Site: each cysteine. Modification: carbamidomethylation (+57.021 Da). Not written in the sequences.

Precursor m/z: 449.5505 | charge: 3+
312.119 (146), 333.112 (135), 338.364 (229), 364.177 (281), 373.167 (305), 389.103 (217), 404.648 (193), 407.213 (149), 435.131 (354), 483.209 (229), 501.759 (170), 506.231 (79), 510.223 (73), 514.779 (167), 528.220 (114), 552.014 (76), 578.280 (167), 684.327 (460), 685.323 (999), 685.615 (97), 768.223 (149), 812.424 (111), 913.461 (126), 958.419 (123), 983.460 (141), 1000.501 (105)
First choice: MNTSTKPSHMGR
Estimated confidence: probable
Elemental formula: C53H91N19O18S2 | Precursor mass error: +4.9 ppm | Intensity explained: 22% | Backbone bonds with an ion: 4 of 11 | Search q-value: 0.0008 | Source protein: Transcriptional regulator, XRE family (Fjoh_3628, A5FDT1) | Protein positions: 1-12 | Organism: Flavobacterium johnsoniae | Observed mass: 1345.630 Da | Residues whose order the peaks leave open: M1-T3, P7-R12
Annotated peaks:
y_4-NH3 483.209
y_6 684.327
y_7 812.424
y_8 913.461
y_9-NH3 983.460
y_9 1000.501

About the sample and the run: Species: Flavobacterium johnsoniae. Recorded for this sample: medium: CYE medium. Proteins were cut into peptides with trypsin. These spectra were measured on timsTOF Pro.